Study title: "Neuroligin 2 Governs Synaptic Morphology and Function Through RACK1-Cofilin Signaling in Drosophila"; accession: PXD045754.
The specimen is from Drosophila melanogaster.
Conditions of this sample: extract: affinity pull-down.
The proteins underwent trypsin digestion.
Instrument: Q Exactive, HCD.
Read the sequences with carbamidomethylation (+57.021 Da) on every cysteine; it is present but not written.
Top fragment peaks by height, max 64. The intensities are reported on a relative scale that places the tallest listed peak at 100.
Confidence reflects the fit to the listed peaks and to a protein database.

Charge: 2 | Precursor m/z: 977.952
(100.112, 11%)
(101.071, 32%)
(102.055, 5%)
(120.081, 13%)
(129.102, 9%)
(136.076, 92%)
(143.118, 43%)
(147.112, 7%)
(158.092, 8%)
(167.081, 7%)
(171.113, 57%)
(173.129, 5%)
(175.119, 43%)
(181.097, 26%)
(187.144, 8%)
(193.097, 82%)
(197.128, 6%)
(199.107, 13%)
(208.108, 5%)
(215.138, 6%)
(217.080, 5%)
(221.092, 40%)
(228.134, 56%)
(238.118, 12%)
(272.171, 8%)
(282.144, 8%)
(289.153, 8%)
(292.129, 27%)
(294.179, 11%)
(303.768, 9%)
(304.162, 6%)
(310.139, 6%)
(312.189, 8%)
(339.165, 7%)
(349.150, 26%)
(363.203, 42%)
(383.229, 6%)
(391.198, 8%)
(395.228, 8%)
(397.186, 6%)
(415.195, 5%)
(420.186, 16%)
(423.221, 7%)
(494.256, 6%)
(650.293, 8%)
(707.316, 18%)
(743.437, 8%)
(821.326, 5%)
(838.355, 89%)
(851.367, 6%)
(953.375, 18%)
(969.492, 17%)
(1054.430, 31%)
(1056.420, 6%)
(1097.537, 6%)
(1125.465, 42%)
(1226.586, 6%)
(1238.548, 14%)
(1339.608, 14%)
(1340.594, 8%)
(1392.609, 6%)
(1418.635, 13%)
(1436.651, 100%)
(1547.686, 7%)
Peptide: AVGYQPTLATDMGSMQER
Reliability: confident
Close rivals: n/a
Modifications: none | Chemical formula: C81H131N23O29S2 | Share of listed intensity explained: 81% | Bond coverage: 14 of 17 | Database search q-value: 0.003 | Order not fixed by the main ion series: A1-V2, S14-Q16
Fragment annotation:
(100.112, 11%) "none"
(101.071, 32%) "immonium Q"
(102.055, 5%) "immonium E"
(120.081, 13%) "none"
(129.102, 9%) "none"
(136.076, 92%) "immonium Y"
(143.118, 43%) "a2"
(147.112, 7%) "none"
(158.092, 8%) "y1-NH3"
(167.081, 7%) "none"
(171.113, 57%) "b2"
(173.129, 5%) "none"
(175.119, 43%) "y1"
(181.097, 26%) "internal PT-H2O"
(187.144, 8%) "internal TL-CO"
(193.097, 82%) "internal GY-CO"
(197.128, 6%) "internal TL-H2O"
(199.107, 13%) "internal PT"
(208.108, 5%) "none"
(215.138, 6%) "internal TL"
(217.080, 5%) "internal TD"
(221.092, 40%) "internal GY"
(228.134, 56%) "b3"
(238.118, 12%) "none"
(272.171, 8%) "none"
(282.144, 8%) "none"
(289.153, 8%) "none"
(292.129, 27%) "internal YQ"
(294.179, 11%) "none"
(303.768, 9%) "none"
(304.162, 6%) "y2"
(310.139, 6%) "none"
(312.189, 8%) "none"
(339.165, 7%) "none"
(349.150, 26%) "internal GYQ"
(363.203, 42%) "a4"
(383.229, 6%) "internal PTLA"
(391.198, 8%) "b4"
(395.228, 8%) "none"
(397.186, 6%) "none"
(415.195, 5%) "y3-NH3"
(420.186, 16%) "none"
(423.221, 7%) "none"
(494.256, 6%) "none"
(650.293, 8%) "y5"
(707.316, 18%) "y6"
(743.437, 8%) "none"
(821.326, 5%) "y7-NH3"
(838.355, 89%) "y7"
(851.367, 6%) "none"
(953.375, 18%) "y8"
(969.492, 17%) "none"
(1054.430, 31%) "y9"
(1056.420, 6%) "none"
(1097.537, 6%) "none"
(1125.465, 42%) "y10"
(1226.586, 6%) "none"
(1238.548, 14%) "y11"
(1339.608, 14%) "y12"
(1340.594, 8%) "none"
(1392.609, 6%) "none"
(1418.635, 13%) "y13-H2O"
(1436.651, 100%) "y13"
(1547.686, 7%) "y14-NH3"